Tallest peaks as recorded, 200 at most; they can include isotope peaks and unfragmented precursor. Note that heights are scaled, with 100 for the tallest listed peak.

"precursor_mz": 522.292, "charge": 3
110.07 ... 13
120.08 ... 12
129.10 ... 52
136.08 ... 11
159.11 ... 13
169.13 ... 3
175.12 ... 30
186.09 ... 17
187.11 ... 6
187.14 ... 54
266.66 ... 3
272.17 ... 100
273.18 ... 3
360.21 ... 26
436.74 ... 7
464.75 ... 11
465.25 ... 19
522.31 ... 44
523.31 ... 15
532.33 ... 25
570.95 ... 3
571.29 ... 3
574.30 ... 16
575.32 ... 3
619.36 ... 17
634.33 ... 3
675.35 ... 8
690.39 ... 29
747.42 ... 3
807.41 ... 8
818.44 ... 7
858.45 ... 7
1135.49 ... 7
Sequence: KRYDALQASPLFR, 0.99
PTMs: none; Formula: C71H113N21O19; Theoretical neutral mass: 1563.8522 Da; Backbone bonds with an ion: 6 of 12; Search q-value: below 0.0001; Taxon: Pseudomonas putida; Observed mass: 1563.854 Da; Order not shown by the fragments: K1-A5, P10-F12
Explained peaks: 120.08 [Imm-F] | 136.08 [Imm-Y] | 175.12 [y(1)] | 266.66 [y(4)(2+)] | 464.75 [b(8)-H2O(2+)] | 465.25 [b(8)-NH3(2+)] | 532.33 [y(4)] | 619.36 [y(5)] | 634.33 [b(5)] | 690.39 [y(6)] | 747.42 [b(6)] | 818.44 [y(7)] | 858.45 [b(7)-NH3]

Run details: Sample origin: Pseudomonas putida KT2440. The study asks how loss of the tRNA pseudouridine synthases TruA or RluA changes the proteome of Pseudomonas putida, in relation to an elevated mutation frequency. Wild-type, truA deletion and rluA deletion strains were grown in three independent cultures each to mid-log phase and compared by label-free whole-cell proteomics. Sample conditions: strain: PaW85 (KT2440 isogenic); material: whole cells; genotype: wild type; medium: M9 glucose + casamino acids; time: mid-log phase. The proteins had been digested by trypsin. Instrument of acquisition: LTQ Orbitrap XL.